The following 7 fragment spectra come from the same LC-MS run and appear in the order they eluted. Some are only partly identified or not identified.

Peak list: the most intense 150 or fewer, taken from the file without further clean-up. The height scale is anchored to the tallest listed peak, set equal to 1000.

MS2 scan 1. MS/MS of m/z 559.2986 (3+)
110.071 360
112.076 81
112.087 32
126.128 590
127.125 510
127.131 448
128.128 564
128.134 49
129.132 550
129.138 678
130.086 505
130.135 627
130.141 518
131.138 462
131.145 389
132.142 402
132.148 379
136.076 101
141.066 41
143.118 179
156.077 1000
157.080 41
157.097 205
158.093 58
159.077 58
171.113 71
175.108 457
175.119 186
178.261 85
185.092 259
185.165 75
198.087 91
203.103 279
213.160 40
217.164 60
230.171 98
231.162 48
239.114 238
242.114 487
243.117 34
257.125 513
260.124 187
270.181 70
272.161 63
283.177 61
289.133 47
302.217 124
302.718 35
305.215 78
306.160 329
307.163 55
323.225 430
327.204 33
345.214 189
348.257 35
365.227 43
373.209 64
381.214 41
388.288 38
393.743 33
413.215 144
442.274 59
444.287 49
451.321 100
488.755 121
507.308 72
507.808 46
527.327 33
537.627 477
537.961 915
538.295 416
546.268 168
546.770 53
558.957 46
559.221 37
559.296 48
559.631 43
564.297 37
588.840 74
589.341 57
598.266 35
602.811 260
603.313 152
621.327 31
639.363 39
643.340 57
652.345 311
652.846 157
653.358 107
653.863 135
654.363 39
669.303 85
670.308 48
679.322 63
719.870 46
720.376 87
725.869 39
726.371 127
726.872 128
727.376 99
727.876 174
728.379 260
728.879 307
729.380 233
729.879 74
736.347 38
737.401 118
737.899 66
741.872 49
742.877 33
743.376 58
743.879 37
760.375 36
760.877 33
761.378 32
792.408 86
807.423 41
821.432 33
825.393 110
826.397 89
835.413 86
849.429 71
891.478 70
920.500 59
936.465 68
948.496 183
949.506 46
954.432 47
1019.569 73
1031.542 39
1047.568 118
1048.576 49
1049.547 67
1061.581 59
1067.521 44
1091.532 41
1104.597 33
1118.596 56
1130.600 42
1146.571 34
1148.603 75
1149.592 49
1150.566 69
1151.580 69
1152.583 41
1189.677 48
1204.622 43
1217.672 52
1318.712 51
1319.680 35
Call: [TMTpro]-RM[Oxidation]IEGVAYEMR picked at isotope +1 (0.80); else something unlisted (0.20)
Labelled peaks: {"112.087": "imm(R-17)", "126.128": "reporter", "127.125": "reporter", "127.131": "reporter", "128.128": "reporter", "128.134": "reporter", "129.132": "reporter", "129.138": "reporter", "130.135": "reporter", "130.141": "reporter", "131.138": "reporter", "131.145": "reporter", "132.142": "reporter", "132.148": "reporter", "136.076": "imm(Y)", "158.093": "y1-17", "175.119": "y1", "231.162": "b1(2+)", "289.133": "y2-17", "305.215": "tag ion", "306.160": "y2", "307.163": "y2 M+1", "537.627": "p-64(3+)", "537.961": "p-64(3+) M+1", "538.295": "p-64(3+) M+2", "558.957": "p(3+)", "559.296": "p(3+) M+1", "559.631": "p(3+) M+2", "598.266": "y4", "669.303": "y5", "670.308": "y5 M+1", "741.872": "b10-18(2+)", "825.393": "y7", "826.397": "y7 M+1", "954.432": "y8", "1067.521": "y9"}

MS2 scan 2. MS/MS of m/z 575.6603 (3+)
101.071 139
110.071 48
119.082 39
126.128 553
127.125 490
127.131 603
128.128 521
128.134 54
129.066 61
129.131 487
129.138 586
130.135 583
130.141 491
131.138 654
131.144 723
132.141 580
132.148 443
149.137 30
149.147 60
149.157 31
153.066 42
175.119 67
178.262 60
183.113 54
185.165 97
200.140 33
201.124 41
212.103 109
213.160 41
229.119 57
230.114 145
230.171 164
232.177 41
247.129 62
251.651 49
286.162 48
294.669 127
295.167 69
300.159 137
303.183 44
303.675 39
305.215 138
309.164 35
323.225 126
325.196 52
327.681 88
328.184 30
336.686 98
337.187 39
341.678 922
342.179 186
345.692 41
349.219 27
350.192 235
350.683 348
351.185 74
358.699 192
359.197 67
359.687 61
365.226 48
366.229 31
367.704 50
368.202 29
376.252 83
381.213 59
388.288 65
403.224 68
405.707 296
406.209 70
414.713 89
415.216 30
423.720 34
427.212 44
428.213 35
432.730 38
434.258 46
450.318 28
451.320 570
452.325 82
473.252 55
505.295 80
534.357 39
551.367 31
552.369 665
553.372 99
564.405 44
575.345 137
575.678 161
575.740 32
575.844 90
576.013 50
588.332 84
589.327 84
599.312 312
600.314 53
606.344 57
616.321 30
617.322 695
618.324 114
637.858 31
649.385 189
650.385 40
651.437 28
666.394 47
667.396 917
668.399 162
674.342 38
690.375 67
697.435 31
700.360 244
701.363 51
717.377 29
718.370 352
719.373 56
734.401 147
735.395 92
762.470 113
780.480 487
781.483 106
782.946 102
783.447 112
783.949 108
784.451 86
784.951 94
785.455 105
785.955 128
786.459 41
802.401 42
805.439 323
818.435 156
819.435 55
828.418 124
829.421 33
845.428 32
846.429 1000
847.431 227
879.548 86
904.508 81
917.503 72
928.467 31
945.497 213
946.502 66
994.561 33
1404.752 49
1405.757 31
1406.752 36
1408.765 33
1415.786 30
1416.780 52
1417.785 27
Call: [TMTpro]-AD[Dehydrated]GSTQVIDTK[TMTpro] (0.60); else [TMTpro]-ADGS[Dehydrated]TQVIDTK[TMTpro] (0.25)
The site of the modification is ambiguous.
Protein match: Dihydrolipoyl dehydrogenase, mitochondrial (Dld, O08749); Protein positions: 167-177; Organism: Mus musculus
Labelled peaks under the best match: {"101.071": "imm(Q)", "126.128": "reporter", "127.125": "reporter", "127.131": "reporter", "128.128": "reporter", "128.134": "reporter", "129.131": "reporter", "129.138": "reporter", "130.135": "reporter", "130.141": "reporter", "131.138": "reporter", "131.144": "reporter", "132.141": "reporter", "132.148": "reporter", "185.165": "VI-28 internal", "201.124": "ID-28 internal", "212.103": "TQ-18 internal", "213.160": "VI internal", "229.119": "ID internal", "230.114": "TQ internal", "305.215": "tag ion", "325.196": "y3-18(2+)", "376.252": "b1", "451.320": "y1", "452.325": "y1 M+1", "534.357": "y2-18", "552.369": "y2", "553.372": "y2 M+1", "589.327": "a4", "599.312": "b4-18", "600.314": "b4-18 M+1", "617.322": "b4", "618.324": "b4 M+1", "649.385": "y3-18", "650.385": "y3-18 M+1", "667.396": "y3", "668.399": "y3 M+1", "690.375": "a5", "700.360": "b5-18", "701.363": "b5-18 M+1", "718.370": "b5", "719.373": "b5 M+1", "762.470": "y4-18", "780.480": "y4", "781.483": "y4 M+1", "818.435": "a6", "819.435": "a6 M+1", "828.418": "b6-18", "829.421": "b6-18 M+1", "846.429": "b6", "847.431": "b6 M+1", "879.548": "y5", "917.503": "a7", "928.467": "b7-17", "945.497": "b7", "946.502": "b7 M+1"}

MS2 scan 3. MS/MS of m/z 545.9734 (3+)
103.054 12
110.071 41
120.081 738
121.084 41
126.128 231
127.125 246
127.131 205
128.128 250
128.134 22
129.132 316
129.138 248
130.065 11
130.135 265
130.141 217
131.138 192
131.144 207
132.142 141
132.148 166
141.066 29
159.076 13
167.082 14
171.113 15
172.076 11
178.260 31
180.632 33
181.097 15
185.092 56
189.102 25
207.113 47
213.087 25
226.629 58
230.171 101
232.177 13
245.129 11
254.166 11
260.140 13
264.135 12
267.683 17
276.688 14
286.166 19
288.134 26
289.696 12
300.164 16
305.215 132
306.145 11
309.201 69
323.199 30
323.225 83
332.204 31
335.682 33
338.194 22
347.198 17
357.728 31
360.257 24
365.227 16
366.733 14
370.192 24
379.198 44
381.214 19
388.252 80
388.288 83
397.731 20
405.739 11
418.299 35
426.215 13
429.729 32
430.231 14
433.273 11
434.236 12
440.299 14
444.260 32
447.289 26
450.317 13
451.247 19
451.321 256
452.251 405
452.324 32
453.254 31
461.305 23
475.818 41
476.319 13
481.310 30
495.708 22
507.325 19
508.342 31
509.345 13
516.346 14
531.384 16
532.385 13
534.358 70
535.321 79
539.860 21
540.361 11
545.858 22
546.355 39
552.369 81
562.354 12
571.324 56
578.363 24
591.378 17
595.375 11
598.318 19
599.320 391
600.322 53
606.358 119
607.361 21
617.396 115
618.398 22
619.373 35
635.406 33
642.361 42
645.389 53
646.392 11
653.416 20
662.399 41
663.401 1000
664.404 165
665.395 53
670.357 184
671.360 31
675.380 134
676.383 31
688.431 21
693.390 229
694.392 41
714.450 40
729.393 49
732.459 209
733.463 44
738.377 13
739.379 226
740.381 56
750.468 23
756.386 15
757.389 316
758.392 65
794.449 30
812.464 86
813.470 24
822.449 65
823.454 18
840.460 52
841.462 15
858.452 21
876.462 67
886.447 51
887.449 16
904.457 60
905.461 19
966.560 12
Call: [TMTpro]-M[Oxidation]FASFPTT[Dehydrated]K[TMTpro] (0.45); else [TMTpro]-M[Oxidation]FASFPT[Dehydrated]TK[TMTpro] (0.45)
The site of the modification is ambiguous.
Labelled peaks under the best match: {"120.081": "imm(F)", "121.084": "imm(F) M+1", "126.128": "reporter", "127.125": "reporter", "127.131": "reporter", "128.128": "reporter", "128.134": "reporter", "129.132": "reporter", "129.138": "reporter", "130.135": "reporter", "130.141": "reporter", "131.138": "reporter", "131.144": "reporter", "132.142": "reporter", "132.148": "reporter", "141.066": "AS-18 internal", "159.076": "AS internal", "167.082": "TT[Dehydrated]-18 internal", "185.092": "TT[Dehydrated] internal", "245.129": "FP internal", "267.683": "y2(2+)", "288.134": "FAS-18 internal", "305.215": "tag ion", "306.145": "FAS internal", "309.201": "y3-18(2+)", "357.728": "y4-18(2+)", "366.733": "y4(2+)", "451.321": "y1", "452.251": "b1", "452.324": "y1 M+1", "453.254": "b1 M+1", "516.346": "y2-18", "534.358": "y2", "535.321": "b2-64", "571.324": "a2", "599.320": "b2", "600.322": "b2 M+1", "606.358": "b3-64", "607.361": "b3-64 M+1", "617.396": "y3-18", "618.398": "y3-18 M+1", "635.406": "y3", "642.361": "a3", "670.357": "b3", "671.360": "b3 M+1", "693.390": "b4-64", "694.392": "b4-64 M+1", "714.450": "y4-18", "729.393": "a4", "732.459": "y4", "733.463": "y4 M+1", "739.379": "b4-18", "740.381": "b4-18 M+1", "757.389": "b4", "758.392": "b4 M+1", "840.460": "b5-64", "841.462": "b5-64 M+1", "876.462": "a5", "886.447": "b5-18", "887.449": "b5-18 M+1", "904.457": "b5", "905.461": "b5 M+1", "966.560": "y6"}

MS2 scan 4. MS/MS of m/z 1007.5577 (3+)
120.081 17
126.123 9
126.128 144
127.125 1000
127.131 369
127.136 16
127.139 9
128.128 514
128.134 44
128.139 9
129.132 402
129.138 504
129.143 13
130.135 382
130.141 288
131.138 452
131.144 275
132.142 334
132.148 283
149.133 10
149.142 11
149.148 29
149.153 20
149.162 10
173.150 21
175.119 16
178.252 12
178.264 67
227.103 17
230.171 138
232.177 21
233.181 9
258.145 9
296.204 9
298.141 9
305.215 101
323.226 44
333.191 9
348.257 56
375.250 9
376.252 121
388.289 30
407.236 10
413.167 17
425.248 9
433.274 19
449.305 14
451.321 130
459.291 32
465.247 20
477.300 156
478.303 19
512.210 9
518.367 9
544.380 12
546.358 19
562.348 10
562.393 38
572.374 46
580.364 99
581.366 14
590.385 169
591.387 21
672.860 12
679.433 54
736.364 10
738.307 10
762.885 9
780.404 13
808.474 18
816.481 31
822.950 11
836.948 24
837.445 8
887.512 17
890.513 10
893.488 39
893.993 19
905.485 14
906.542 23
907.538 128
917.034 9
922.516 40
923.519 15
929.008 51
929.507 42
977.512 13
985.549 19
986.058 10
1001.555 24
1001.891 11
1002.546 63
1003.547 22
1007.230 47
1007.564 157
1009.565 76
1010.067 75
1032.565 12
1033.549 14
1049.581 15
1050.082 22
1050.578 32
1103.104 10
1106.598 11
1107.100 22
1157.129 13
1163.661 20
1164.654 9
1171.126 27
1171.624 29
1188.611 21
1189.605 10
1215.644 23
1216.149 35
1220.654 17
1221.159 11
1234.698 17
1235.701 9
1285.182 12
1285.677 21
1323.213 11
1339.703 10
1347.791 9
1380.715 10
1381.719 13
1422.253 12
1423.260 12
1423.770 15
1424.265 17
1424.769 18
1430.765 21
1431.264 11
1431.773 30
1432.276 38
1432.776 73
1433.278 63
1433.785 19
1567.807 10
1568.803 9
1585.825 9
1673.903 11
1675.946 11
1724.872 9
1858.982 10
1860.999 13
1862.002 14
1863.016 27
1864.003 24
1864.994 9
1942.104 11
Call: [TMTpro]-ATLPEADGERQSILAIQNEVEK[TMTpro] picked at isotope +1 (0.99)
Chemical formula: C118[13C]14H221N31[15N]4O44; Protein match: Alpha-actinin-2 (Actn2, Q9JI91); Protein positions: 563-584; Organism: Mus musculus
Labelled peaks: {"126.123": "reporter", "126.128": "reporter", "127.125": "reporter", "127.131": "reporter", "127.136": "reporter", "127.139": "reporter", "128.128": "reporter", "128.134": "reporter", "128.139": "reporter", "129.132": "reporter", "129.138": "reporter", "129.143": "reporter", "130.135": "reporter", "130.141": "reporter", "131.138": "reporter", "131.144": "reporter", "132.142": "reporter", "132.148": "reporter", "227.103": "PE internal", "298.141": "PEA internal", "305.215": "tag ion", "348.257": "a1", "376.252": "b1", "413.167": "PEAD internal", "449.305": "a2", "451.321": "y1", "459.291": "b2-18", "477.300": "b2", "478.303": "b2 M+1", "562.348": "y2-18", "562.393": "a3", "572.374": "b3-18", "580.364": "y2", "581.366": "y2 M+1", "590.385": "b3", "591.387": "b3 M+1", "672.860": "b10(2+)", "679.433": "y3", "780.404": "b12(2+)", "808.474": "y4", "816.481": "b5", "836.948": "b13(2+)", "837.445": "b13(2+) M+1", "887.512": "b6", "893.488": "b14(2+)", "893.993": "b14(2+) M+1", "905.485": "y5-17", "922.516": "y5", "923.519": "y5 M+1", "929.008": "b15(2+)", "929.507": "b15(2+) M+1", "985.549": "b16(2+)", "986.058": "b16(2+) M+1", "1001.555": "p-17(3+)", "1001.891": "p-17(3+) M+1", "1002.546": "b7", "1003.547": "b7 M+1", "1007.230": "p(3+)", "1007.564": "p(3+) M+1", "1009.565": "y15(2+)", "1010.067": "y15(2+) M+1", "1032.565": "y6-18", "1033.549": "y6-17", "1049.581": "b17(2+)", "1050.082": "b17(2+) M+1", "1050.578": "y6", "1106.598": "b18(2+)", "1107.100": "b18(2+) M+1", "1163.661": "y7", "1164.654": "y7 M+1", "1171.126": "b19(2+)", "1171.624": "b19(2+) M+1", "1188.611": "b9", "1189.605": "b9 M+1", "1215.644": "y19(2+)", "1216.149": "y19(2+) M+1", "1220.654": "b20(2+)", "1221.159": "b20(2+) M+1", "1234.698": "y8", "1235.701": "y8 M+1", "1285.182": "b21(2+)", "1285.677": "b21(2+) M+1", "1347.791": "y9", "1675.946": "y12"}

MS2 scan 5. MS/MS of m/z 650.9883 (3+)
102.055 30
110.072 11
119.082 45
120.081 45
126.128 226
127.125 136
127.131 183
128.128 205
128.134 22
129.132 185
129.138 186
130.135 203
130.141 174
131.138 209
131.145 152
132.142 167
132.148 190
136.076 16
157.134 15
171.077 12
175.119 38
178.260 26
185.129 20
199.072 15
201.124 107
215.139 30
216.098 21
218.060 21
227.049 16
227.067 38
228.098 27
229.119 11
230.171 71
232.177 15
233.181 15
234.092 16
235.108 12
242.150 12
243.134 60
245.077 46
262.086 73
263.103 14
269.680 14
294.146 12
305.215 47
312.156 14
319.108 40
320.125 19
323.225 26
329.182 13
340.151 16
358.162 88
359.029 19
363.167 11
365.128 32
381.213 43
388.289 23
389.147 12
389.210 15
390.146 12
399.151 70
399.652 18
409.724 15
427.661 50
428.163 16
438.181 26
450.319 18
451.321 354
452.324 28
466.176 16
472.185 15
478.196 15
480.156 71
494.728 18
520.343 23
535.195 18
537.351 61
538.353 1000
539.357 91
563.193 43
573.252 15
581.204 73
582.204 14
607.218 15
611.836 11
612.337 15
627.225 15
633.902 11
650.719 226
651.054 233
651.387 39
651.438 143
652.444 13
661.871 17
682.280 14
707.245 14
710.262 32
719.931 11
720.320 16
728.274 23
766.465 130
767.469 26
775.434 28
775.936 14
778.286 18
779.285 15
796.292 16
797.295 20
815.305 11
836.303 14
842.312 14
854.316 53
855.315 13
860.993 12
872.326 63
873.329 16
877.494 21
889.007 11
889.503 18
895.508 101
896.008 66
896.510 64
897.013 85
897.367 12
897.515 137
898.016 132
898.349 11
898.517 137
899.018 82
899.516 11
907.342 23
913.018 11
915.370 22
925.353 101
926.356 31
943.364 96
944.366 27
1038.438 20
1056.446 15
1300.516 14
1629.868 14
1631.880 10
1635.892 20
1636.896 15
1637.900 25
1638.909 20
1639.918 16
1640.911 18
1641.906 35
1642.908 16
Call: TC[Carbamidomethyl]GFDFSGALEDISK[TMTpro] (0.99)
Chemical formula: C79[13C]7H132N18[15N]2O29S; Precursor mass error: +3.3 ppm; Protein match: Aspartate aminotransferase, mitochondrial (Got2, P05202); Protein positions: 186-200; Organism: Mus musculus
Labelled peaks: {"102.055": "imm(E)", "120.081": "imm(F)", "126.128": "reporter", "127.125": "reporter", "127.131": "reporter", "128.128": "reporter", "128.134": "reporter", "129.132": "reporter", "129.138": "reporter", "130.135": "reporter", "130.141": "reporter", "131.138": "reporter", "131.145": "reporter", "132.142": "reporter", "132.148": "reporter", "157.134": "AL-28 internal", "185.129": "AL internal", "201.124": "IS internal", "215.139": "LE-28 internal", "216.098": "SGA internal", "218.060": "C[Carbamidomethyl]G internal", "227.067": "ED-18 internal", "229.119": "DI internal", "234.092": "a2", "235.108": "FS internal", "242.150": "GAL internal", "243.134": "LE internal", "245.077": "ED internal", "262.086": "b2", "263.103": "FD internal", "269.680": "y2(2+)", "305.215": "tag ion", "319.108": "b3", "320.125": "GFD internal", "329.182": "SGAL internal", "340.151": "LED-18 internal", "358.162": "LED internal", "363.167": "FSGA internal", "365.128": "C[Carbamidomethyl]GF internal", "438.181": "a4", "451.321": "y1", "452.324": "y1 M+1", "466.176": "b4", "480.156": "C[Carbamidomethyl]GFD internal", "520.343": "y2-18", "538.353": "y2", "539.357": "y2 M+1", "563.193": "b5-18", "581.204": "b5", "582.204": "b5 M+1", "710.262": "b6-18", "728.274": "b6", "766.465": "y4", "767.469": "y4 M+1", "797.295": "b7-18", "815.305": "b7", "854.316": "b8-18", "855.315": "b8-18 M+1", "872.326": "b8", "873.329": "b8 M+1", "877.494": "y5-18", "895.508": "y5", "896.510": "y5 M+1", "915.370": "a9", "925.353": "b9-18", "926.356": "b9-18 M+1", "943.364": "b9", "944.366": "b9 M+1", "1038.438": "b10-18", "1056.446": "b10", "1300.516": "b12"}

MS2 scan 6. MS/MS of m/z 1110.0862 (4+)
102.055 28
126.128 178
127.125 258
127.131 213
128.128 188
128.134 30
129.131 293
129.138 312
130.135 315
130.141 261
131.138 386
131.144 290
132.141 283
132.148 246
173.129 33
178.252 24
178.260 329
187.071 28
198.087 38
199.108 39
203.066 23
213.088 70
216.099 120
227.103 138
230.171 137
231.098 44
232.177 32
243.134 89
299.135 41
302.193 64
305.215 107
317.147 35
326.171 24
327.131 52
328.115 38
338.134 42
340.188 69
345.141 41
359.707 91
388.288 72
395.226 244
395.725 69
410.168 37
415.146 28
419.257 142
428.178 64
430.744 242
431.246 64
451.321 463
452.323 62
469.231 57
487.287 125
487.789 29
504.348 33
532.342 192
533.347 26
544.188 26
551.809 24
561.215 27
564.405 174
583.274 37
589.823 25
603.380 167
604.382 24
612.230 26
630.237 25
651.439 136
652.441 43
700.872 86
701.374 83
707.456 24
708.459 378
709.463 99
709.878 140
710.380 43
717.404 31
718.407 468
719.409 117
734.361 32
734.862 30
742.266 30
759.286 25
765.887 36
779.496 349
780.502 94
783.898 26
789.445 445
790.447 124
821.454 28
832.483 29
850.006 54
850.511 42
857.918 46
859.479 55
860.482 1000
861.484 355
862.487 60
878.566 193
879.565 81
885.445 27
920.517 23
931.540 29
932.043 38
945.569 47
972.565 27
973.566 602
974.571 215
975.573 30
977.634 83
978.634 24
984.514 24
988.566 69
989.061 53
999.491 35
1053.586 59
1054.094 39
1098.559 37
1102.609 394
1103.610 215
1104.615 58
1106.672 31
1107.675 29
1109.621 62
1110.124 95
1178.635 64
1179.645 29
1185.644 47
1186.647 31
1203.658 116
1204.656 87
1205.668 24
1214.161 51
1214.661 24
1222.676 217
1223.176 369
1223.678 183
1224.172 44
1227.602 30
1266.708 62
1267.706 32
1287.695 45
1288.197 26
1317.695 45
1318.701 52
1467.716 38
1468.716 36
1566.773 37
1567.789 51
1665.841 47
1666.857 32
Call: [TMTpro]-NLADAAIETNTEDSLEPELENYK[TMTpro]C[Carbamidomethyl]EVVAGSLK[TMTpro] picked at isotope +2 (0.95)
Chemical formula: C173[13C]21H315N41[15N]6O67S; Protein match: von Willebrand factor A domain-containing protein 8 (Vwa8, Q8CC88); Protein positions: 700-731; Organism: Mus musculus
Labelled peaks: {"102.055": "imm(E)", "126.128": "reporter", "127.125": "reporter", "127.131": "reporter", "128.128": "reporter", "128.134": "reporter", "129.131": "reporter", "129.138": "reporter", "130.135": "reporter", "130.141": "reporter", "131.138": "reporter", "131.144": "reporter", "132.141": "reporter", "132.148": "reporter", "187.071": "AD internal", "198.087": "TN-18 internal", "199.108": "EP-28 internal", "203.066": "DS internal", "213.088": "ET-18 internal", "216.099": "TN internal", "227.103": "EP internal", "231.098": "ET internal", "243.134": "IE internal", "299.135": "TNT-18 internal", "305.215": "tag ion", "317.147": "TNT internal", "327.131": "ETN-18 internal", "340.188": "LEP internal", "345.141": "ETN internal", "419.257": "b1", "451.321": "y1", "452.323": "y1 M+1", "469.231": "LEPE internal", "504.348": "a2", "532.342": "b2", "533.347": "b2 M+1", "564.405": "y2", "583.274": "PELEN internal", "603.380": "b3", "604.382": "b3 M+1", "651.439": "y3", "652.441": "y3 M+1", "708.459": "y4", "709.463": "y4 M+1", "718.407": "b4", "719.409": "b4 M+1", "779.496": "y5", "780.502": "y5 M+1", "789.445": "b5", "790.447": "b5 M+1", "821.454": "K[TMTpro]C[Carbamidomethyl]EV internal", "832.483": "a6", "850.006": "y10(2+)", "850.511": "y10(2+) M+1", "860.482": "b6", "861.484": "b6 M+1", "862.487": "b6 M+2", "878.566": "y6", "879.565": "y6 M+1", "885.445": "YK[TMTpro]C[Carbamidomethyl]E internal", "931.540": "y11(2+)", "932.043": "y11(2+) M+1", "945.569": "a7", "973.566": "b7", "974.571": "b7 M+1", "975.573": "b7 M+2", "977.634": "y7", "978.634": "y7 M+1", "988.566": "y12(2+)", "989.061": "y12(2+) M+1", "1102.609": "b8", "1103.610": "b8 M+1", "1104.615": "b8 M+2", "1106.672": "y8", "1107.675": "y8 M+1", "1185.644": "b9-18", "1186.647": "b9-18 M+1", "1203.658": "b9", "1204.656": "b9 M+1", "1205.668": "b9 M+2", "1214.161": "y16-17(2+)", "1214.661": "y16-17(2+) M+1", "1222.676": "y16(2+)", "1223.176": "y16(2+) M+1", "1223.678": "y16(2+) M+2", "1224.172": "y16(2+) M+3", "1266.708": "y9", "1267.706": "y9 M+1", "1317.695": "b10", "1318.701": "b10 M+1"}

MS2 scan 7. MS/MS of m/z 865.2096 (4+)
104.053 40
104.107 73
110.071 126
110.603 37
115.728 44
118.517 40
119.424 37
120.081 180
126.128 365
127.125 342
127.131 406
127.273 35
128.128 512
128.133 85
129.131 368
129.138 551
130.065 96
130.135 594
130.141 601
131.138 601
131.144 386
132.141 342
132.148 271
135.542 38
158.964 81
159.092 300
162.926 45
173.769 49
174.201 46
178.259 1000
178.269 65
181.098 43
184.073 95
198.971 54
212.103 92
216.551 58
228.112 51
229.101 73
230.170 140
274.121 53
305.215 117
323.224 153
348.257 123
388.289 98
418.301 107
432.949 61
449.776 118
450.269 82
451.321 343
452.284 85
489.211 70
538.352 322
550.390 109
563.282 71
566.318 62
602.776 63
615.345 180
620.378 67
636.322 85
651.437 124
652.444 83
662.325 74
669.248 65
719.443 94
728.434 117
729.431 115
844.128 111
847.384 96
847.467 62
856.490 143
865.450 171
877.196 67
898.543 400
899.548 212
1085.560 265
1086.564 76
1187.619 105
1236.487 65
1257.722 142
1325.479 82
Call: [TMTpro]-FYIQGGDWGSLIC[Carbamidomethyl]TNIAQMVPNHVK[TMTpro] picked at isotope +1 (0.85); else something unlisted (0.15)
Chemical formula: C144[13C]14H244N36[15N]4O42S2; Protein match: Epoxide hydrolase 1 (Ephx1, Q9D379); Protein positions: 220-244; Organism: Mus musculus
Labelled peaks: {"104.053": "imm(M)", "110.071": "imm(H)", "120.081": "imm(F)", "126.128": "reporter", "127.125": "reporter", "127.131": "reporter", "128.128": "reporter", "128.133": "reporter", "129.131": "reporter", "129.138": "reporter", "130.135": "reporter", "130.141": "reporter", "131.138": "reporter", "131.144": "reporter", "132.141": "reporter", "132.148": "reporter", "159.092": "imm(W)", "305.215": "tag ion", "449.776": "y5(2+)", "451.321": "y1", "452.284": "b1", "489.211": "IC[Carbamidomethyl]TN internal", "550.390": "y2", "615.345": "b2", "728.434": "b3", "729.431": "b3 M+1", "856.490": "b4", "898.543": "y5", "899.548": "y5 M+1", "1085.560": "b7", "1086.564": "b7 M+1"}

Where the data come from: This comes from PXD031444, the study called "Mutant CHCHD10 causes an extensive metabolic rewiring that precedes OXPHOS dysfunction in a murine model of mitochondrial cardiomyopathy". organism=Mus musculus. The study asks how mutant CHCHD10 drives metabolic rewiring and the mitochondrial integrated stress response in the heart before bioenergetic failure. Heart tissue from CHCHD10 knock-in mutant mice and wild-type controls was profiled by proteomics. Recorded for this sample: material: heart. The protease used was trypsin. The measurements used Orbitrap Fusion Lumos as the mass spectrometer and HCD for fragmentation.